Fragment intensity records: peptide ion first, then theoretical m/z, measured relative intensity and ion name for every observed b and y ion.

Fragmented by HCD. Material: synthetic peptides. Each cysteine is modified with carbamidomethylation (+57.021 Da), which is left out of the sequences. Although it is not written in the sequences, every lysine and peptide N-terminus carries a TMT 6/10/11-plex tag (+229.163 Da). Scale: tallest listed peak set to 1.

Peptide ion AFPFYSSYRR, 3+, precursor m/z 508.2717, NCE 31
175.119 = 0.56 [y1+];
291.161 = 0.05 [y4++];
301.207 = 0.15 [b1+];
331.220 = 0.03 [y2+];
334.677 = 0.10 [y5++];
416.209 = 0.10 [y6++];
448.276 = 1.00 [b2+];
494.283 = 0.07 [y3+];
538.270 = 0.23 [y8++];
545.328 = 0.04 [b3+];
581.315 = 0.09 [y4+];
611.804 = 0.15 [y9++];
668.347 = 0.16 [y5+];
674.848 = 0.32 [b9++];
692.397 = 0.84 [b4+];
831.411 = 0.10 [y6+];
855.460 = 0.07 [b5+];
942.492 = 0.03 [b6+];
1075.532 = 0.04 [y8+]

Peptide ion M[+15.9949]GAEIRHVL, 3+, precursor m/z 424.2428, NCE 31
132.102 = 0.24 [y1+];
231.170 = 0.21 [y2+];
262.669 = 0.02 [y4++];
319.211 = 0.22 [y5++];
368.229 = 0.05 [y3+];
377.206 = 0.05 [b1+];
383.732 = 0.02 [y6++];
434.227 = 0.29 [b2+];
447.761 = 0.04 [y8++];
452.250 = 0.64 [b6++];
505.264 = 0.12 [b3+];
520.779 = 1.00 [b7++];
524.330 = 0.34 [y4+];
570.313 = 0.47 [b8++];
634.307 = 0.16 [b4+];
637.414 = 0.09 [y5+];
747.391 = 0.03 [b5+];
766.457 = 0.09 [y6+];
903.492 = 0.02 [b6+]

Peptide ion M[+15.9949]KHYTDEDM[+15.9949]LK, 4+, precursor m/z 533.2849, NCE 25
245.184 = 0.07 [y2++];
318.701 = 0.15 [y3++];
345.533 = 0.02 [b4+++];
376.215 = 0.08 [y4++];
376.276 = 1.00 [y1+];
379.216 = 0.04 [b5+++];
417.558 = 0.15 [b6+++];
436.265 = 0.07 [b3++];
460.573 = 0.10 [b7+++];
489.360 = 0.65 [y2+];
498.249 = 0.01 [y6++];
498.915 = 0.69 [b8+++];
517.797 = 0.60 [b4++];
547.927 = 0.97 [b9+++];
568.320 = 0.05 [b5++];
585.621 = 0.07 [b10+++];
625.834 = 0.15 [b6++];
636.395 = 0.08 [y3+];
690.355 = 0.19 [b7++];
747.869 = 0.49 [b8++];
751.422 = 0.04 [y4+];
821.386 = 0.37 [b9++];
880.465 = 0.02 [y5+];
995.492 = 0.01 [y6+]

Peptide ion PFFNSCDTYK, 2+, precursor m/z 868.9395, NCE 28
376.276 = 0.45 [y1+];
474.291 = 0.28 [b2+];
539.339 = 0.15 [y2+];
621.360 = 0.26 [b3+];
640.387 = 1.00 [y3+];
735.403 = 0.21 [b4+];
755.414 = 0.15 [y4+];
822.435 = 0.10 [b5+];
1002.476 = 0.22 [y6+];
1097.492 = 0.70 [b7+];
1116.519 = 0.30 [y7+];
1198.540 = 0.13 [b8+];
1263.588 = 0.18 [y8+];
1361.603 = 0.17 [b9+];
1410.656 = 0.08 [y9+]

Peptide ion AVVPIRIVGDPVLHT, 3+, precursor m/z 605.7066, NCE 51
257.124 = 0.33 [y2+];
301.207 = 0.53 [b1+];
370.208 = 0.02 [y3+];
400.276 = 0.75 [b2+];
433.295 = 0.21 [b6++];
489.837 = 0.02 [b7++];
499.344 = 1.00 [b3+];
539.371 = 0.02 [b8++];
567.882 = 0.08 [b9++];
596.397 = 0.02 [b4+];
625.395 = 0.76 [b10++];
673.922 = 0.04 [b11++];
709.481 = 0.10 [b5+];
723.456 = 0.01 [b12++];
1249.783 = 0.06 [b10+]

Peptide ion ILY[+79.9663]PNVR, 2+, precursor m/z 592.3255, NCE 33
175.119 = 0.91 [y1+];
274.187 = 0.31 [y2+];
343.254 = 0.79 [b1+];
456.338 = 0.39 [b2+];
485.283 = 0.29 [y4+];
699.368 = 1.00 [b3+];
728.313 = 0.17 [y5+];
841.397 = 0.67 [y6+];
910.464 = 0.56 [b5+];
1009.532 = 0.40 [b6+]

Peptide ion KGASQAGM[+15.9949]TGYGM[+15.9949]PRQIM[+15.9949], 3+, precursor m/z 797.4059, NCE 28
465.792 = 0.50 [b5++];
501.311 = 0.75 [b6++];
529.822 = 0.25 [b7++];
603.339 = 0.75 [b8++];
653.863 = 0.75 [b9++];
660.350 = 0.50 [y5+];
682.374 = 0.50 [b10++];
763.906 = 0.75 [b11++];
792.416 = 1.00 [b12++];
864.407 = 0.25 [y7+];
865.934 = 0.50 [b13++];
1084.491 = 0.50 [y9+]

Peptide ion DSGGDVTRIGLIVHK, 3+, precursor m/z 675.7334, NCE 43
257.171 = 0.08 [y2++];
345.197 = 0.30 [b1+];
376.276 = 0.70 [y1+];
419.789 = 0.02 [y5++];
432.229 = 0.07 [b2+];
489.251 = 0.08 [b3+];
509.262 = 0.03 [b8++];
513.335 = 0.38 [y2+];
546.272 = 0.12 [b4+];
594.315 = 0.06 [b10++];
612.403 = 0.19 [y3+];
650.857 = 0.06 [b11++];
661.299 = 1.00 [b5+];
682.951 = 0.04 [y10++];
707.399 = 0.04 [b12++];
725.487 = 0.09 [y4+];
760.367 = 0.26 [b6+];
841.002 = 0.03 [y14++];
861.415 = 0.09 [b7+];
895.593 = 0.05 [y6+];
1008.677 = 0.05 [y7+]

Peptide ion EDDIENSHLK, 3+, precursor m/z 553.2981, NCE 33
313.713 = 0.62 [y3++];
357.229 = 0.47 [y4++];
359.213 = 0.02 [b1+];
376.276 = 0.89 [y1+];
414.250 = 0.11 [y5++];
474.240 = 0.09 [b2+];
478.772 = 0.03 [y6++];
489.360 = 1.00 [y2+];
535.314 = 0.13 [y7++];
585.267 = 0.22 [b8++];
589.267 = 0.55 [b3+];
592.827 = 0.03 [y8++];
626.419 = 0.25 [y3+];
641.809 = 0.10 [b9++];
702.351 = 0.31 [b4+];
713.451 = 0.08 [y4+];
827.494 = 0.03 [y5+];
831.393 = 0.38 [b5+];
945.436 = 0.14 [b6+];
1032.468 = 0.20 [b7+]

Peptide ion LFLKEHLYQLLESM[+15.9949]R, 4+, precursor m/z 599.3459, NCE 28
175.119 = 0.03 [y1+];
326.160 = 0.03 [y5++];
343.254 = 0.02 [b1+];
409.186 = 0.11 [y3+];
409.594 = 0.73 [b6+++];
446.731 = 0.02 [y7++];
447.288 = 0.55 [b7+++];
480.836 = 0.09 [b4++];
490.323 = 0.02 [b2+];
501.643 = 0.39 [b8+++];
528.263 = 0.03 [y8++];
538.229 = 0.28 [y4+];
544.329 = 0.90 [b9+++];
545.357 = 0.64 [b5++];
582.024 = 0.30 [b10+++];
613.887 = 1.00 [b6++];
619.718 = 0.06 [b11+++];
651.313 = 0.37 [y5+];
662.732 = 0.04 [b12+++];
670.429 = 0.38 [b7++];
751.960 = 0.24 [b8++];
764.397 = 0.31 [y6+];
815.990 = 0.20 [b9++];
872.532 = 0.06 [b10++];
892.456 = 0.23 [y7+];
1055.519 = 0.15 [y8+];
1168.603 = 0.01 [y9+]

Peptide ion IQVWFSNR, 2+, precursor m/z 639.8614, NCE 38
175.119 = 0.69 [y1+];
289.162 = 0.08 [y2+];
343.254 = 0.67 [b1+];
376.194 = 0.13 [y3+];
471.313 = 0.87 [b2+];
523.262 = 0.20 [y4+];
570.381 = 1.00 [b3+];
709.342 = 0.31 [y5+];
756.461 = 0.59 [b4+];
808.410 = 0.22 [y6+];
903.529 = 0.22 [b5+];
936.469 = 0.55 [y7+];
990.561 = 0.11 [b6+];
1104.604 = 0.16 [b7+]

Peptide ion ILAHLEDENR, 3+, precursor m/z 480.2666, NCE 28
175.119 = 0.05 [y1+];
289.162 = 0.16 [y2+];
332.721 = 1.00 [b4++];
343.254 = 0.04 [b1+];
388.183 = 0.04 [y6++];
389.263 = 0.14 [b5++];
418.204 = 0.12 [y3+];
453.784 = 0.12 [b6++];
456.338 = 0.11 [b2+];
456.712 = 0.12 [y7++];
492.231 = 0.01 [y8++];
511.298 = 0.12 [b7++];
527.375 = 0.66 [b3+];
533.231 = 0.17 [y4+];
548.773 = 0.01 [y9++];
575.819 = 0.06 [b8++];
632.840 = 0.01 [b9++];
662.274 = 0.31 [y5+];
664.434 = 0.11 [b4+];
775.358 = 0.25 [y6+]

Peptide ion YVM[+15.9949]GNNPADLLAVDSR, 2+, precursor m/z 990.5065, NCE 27
175.119 = 0.07 [y1+];
262.151 = 1.00 [y2+];
377.178 = 0.12 [y3+];
393.234 = 0.21 [b1+];
476.246 = 0.06 [y4+];
492.302 = 0.21 [b2+];
547.283 = 0.13 [y5+];
639.337 = 0.09 [b3+];
660.367 = 0.05 [y6+];
696.359 = 0.02 [b4+];
773.452 = 0.57 [y7+];
794.393 = 0.01 [y15++];
810.402 = 0.04 [b5+];
888.479 = 0.05 [y8+];
924.445 = 0.16 [b6+];
1056.568 = 0.18 [y10+];
1170.611 = 0.05 [y11+];
1207.562 = 0.31 [b9+];
1284.654 = 0.02 [y12+];
1320.646 = 0.05 [b10+];
1341.676 = 0.09 [y13+];
1433.730 = 0.06 [b11+];
1488.711 = 0.05 [y14+];
1504.767 = 0.03 [b12+];
1587.780 = 0.05 [y15+];
1603.835 = 0.03 [b13+];
1718.862 = 0.17 [b14+];
1805.894 = 0.01 [b15+]

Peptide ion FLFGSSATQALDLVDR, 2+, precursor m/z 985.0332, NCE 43
175.119 = 0.94 [y1+];
290.146 = 0.09 [y2+];
377.239 = 1.00 [b1+];
389.214 = 0.06 [y3+];
490.323 = 0.46 [b2+];
502.298 = 0.81 [y4+];
617.325 = 0.07 [y5+];
637.391 = 0.18 [b3+];
694.413 = 0.13 [b4+];
730.409 = 0.03 [y6+];
781.445 = 0.13 [b5+];
801.446 = 0.05 [y7+];
868.477 = 0.13 [b6+];
929.505 = 0.02 [y8+];
939.514 = 0.11 [b7+];
1030.553 = 0.03 [y9+];
1040.561 = 0.07 [b8+];
1101.590 = 0.02 [y10+];
1168.620 = 0.03 [b9+];
1188.622 = 0.03 [y11+];
1239.657 = 0.03 [b10+];
1275.654 = 0.02 [y12+];
1332.675 = 0.06 [y13+];
1467.768 = 0.02 [b12+];
1479.744 = 0.05 [y14+];
1592.828 = 0.02 [y15+]